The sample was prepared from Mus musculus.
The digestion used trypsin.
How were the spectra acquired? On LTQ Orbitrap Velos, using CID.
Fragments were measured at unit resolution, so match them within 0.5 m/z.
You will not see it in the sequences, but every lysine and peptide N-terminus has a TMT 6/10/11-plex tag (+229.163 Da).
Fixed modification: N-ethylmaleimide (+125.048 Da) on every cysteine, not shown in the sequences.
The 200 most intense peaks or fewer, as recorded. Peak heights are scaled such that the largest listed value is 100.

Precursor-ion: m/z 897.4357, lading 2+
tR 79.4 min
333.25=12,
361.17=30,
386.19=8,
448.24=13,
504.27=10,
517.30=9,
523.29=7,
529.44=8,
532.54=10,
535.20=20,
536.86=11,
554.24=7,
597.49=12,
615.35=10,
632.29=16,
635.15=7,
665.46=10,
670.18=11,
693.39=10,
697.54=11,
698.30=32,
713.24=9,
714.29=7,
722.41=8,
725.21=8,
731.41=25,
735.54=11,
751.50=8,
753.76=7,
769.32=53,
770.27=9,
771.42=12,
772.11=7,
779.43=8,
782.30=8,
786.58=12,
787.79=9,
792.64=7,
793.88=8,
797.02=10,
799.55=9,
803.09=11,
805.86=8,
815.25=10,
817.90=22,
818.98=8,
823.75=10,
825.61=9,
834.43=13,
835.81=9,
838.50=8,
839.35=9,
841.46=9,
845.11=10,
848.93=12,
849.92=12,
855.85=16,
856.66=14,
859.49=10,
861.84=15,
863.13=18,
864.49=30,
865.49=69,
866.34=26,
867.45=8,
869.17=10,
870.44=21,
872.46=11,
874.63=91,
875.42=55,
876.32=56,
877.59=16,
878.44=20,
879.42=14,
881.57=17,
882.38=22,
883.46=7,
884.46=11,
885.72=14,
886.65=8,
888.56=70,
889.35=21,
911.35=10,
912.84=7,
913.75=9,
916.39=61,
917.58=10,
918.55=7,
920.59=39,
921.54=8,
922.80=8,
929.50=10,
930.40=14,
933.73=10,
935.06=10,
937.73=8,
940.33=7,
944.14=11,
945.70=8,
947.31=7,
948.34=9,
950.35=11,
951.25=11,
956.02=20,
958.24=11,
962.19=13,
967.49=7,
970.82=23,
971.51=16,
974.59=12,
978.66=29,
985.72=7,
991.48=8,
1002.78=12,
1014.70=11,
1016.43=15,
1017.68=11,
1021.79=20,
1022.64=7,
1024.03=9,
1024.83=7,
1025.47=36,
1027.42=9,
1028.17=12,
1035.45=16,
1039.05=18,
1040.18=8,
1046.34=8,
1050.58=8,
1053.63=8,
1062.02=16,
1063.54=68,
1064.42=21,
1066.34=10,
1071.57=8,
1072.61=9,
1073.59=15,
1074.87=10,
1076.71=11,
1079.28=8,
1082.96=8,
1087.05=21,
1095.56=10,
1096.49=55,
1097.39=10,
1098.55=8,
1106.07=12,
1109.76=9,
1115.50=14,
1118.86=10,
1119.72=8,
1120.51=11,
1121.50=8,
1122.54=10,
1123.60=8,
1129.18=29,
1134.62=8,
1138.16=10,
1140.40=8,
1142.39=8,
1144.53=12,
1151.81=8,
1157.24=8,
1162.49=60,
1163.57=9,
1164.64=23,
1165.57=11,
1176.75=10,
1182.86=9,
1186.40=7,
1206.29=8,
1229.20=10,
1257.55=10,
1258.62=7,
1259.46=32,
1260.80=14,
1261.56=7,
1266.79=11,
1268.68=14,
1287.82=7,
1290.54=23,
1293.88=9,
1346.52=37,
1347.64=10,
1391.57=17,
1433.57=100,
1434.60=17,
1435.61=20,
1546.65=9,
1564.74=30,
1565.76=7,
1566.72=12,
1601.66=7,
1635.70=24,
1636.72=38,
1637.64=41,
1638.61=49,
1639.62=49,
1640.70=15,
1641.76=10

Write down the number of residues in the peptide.
The peptide has 12 residues.

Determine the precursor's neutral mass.
(m/z − 1.00728) × 2 = 1792.857 Da.

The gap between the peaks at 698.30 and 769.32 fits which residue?
The spacing of 71.02 matches alanine (A), whose residue mass is 71.04.

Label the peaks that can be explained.
| m/z | ion |
|---|---|
| 333.25 | a1 |
| 361.17 | b1 |
| 448.24 | b2 |
| 504.27 | y3 |
| 517.30 | b3-H2O |
| 535.20 | b3 |
| 632.29 | y4 |
| 698.30 | b4 |
| 731.41 | y5 |
| 769.32 | b5 |
| 770.27 | b5 M+1 |
| 878.44 | y6 |
| 879.42 | y6 M+1 |
| 888.56 | precursor-H2O++ |
| 916.39 | b6 |
| 917.58 | b6 M+1 |
| 1025.47 | y7 |
| 1063.54 | b7 |
| 1064.42 | b7 M+1 |
| 1096.49 | y8 |
| 1097.39 | y8 M+1 |
| 1134.62 | a8 |
| 1144.53 | b8-H2O |
| 1162.49 | b8 |
| 1163.57 | b8 M+1 |
| 1259.46 | y9 |
| 1290.54 | b9 |
| 1346.52 | y10 |
| 1347.64 | y10 M+1 |
| 1391.57 | b10 |
| 1433.57 | y11 |
| 1434.60 | y11 M+1 |
| 1601.66 | b11-H2O |

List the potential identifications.
MSSYAFFVQTCR - 99%

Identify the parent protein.
High mobility group protein B1 (Hmgb1, P63158), residues 13 to 24; number of other genes with the same peptide: 1.

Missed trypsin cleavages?
The peptide contains none.

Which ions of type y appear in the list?
y3, y4, y5, y6, y7, y8, y9, y10 and y11.

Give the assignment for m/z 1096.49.
m/z 1096.49: y8, the last 8 residues (AFFVQTCR), charge 1+.